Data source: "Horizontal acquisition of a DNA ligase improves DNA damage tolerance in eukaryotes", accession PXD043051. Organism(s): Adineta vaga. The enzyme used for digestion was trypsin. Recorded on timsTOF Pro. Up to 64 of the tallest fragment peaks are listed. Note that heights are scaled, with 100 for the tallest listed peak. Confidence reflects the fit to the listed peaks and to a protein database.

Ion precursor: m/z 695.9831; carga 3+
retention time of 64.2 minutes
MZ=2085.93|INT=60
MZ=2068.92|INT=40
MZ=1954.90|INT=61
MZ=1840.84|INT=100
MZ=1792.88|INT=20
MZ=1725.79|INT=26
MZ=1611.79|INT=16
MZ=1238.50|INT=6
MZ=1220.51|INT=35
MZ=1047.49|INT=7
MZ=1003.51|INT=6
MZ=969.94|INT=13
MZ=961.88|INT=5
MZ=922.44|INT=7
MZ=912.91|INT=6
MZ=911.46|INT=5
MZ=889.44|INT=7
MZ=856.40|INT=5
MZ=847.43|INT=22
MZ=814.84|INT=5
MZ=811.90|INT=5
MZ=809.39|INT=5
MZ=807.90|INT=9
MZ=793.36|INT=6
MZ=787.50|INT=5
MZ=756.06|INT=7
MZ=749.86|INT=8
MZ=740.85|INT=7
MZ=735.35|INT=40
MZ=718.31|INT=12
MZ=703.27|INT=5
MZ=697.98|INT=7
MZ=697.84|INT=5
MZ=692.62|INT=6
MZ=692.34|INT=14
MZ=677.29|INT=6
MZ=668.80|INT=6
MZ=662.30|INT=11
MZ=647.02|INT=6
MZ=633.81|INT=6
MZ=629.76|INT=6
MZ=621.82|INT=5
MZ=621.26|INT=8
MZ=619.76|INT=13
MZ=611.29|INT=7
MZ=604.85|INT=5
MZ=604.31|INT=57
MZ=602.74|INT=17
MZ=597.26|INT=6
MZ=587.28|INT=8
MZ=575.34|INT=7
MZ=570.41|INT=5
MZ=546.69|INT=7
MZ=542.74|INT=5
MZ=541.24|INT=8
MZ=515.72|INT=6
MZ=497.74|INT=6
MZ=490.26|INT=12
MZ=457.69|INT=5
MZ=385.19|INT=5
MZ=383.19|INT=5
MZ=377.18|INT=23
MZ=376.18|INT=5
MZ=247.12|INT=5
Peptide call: MNNDLDRYSELMNLSDR 0.99
Modifications: none | Chemical formula: C84H136N26O32S2 | Calculated mass: 2084.9255 Da | Precursor error: +0.9 ppm | Backbone bonds with an ion: 10 of 16 | Precursor neutral mass: 2084.927 Da | Stretches of unproven order: N3-D4, R7-E10, S15-R17
Fragment assignments: 377.18 = y3, 490.26 = y4, 587.28 = y5-NH3, 604.31 = y5, 619.76 = b10++, 692.34 = y11++, 703.27 = b6, 718.31 = y6-NH3, 735.35 = y6, 740.85 = y12-H2O++, 749.86 = y12++, 1047.49 = y9-NH3, 1220.51 = b10-H2O, 1238.50 = b10, 1611.79 = y13, 1840.84 = y15, 1954.90 = y16, 2085.93 = p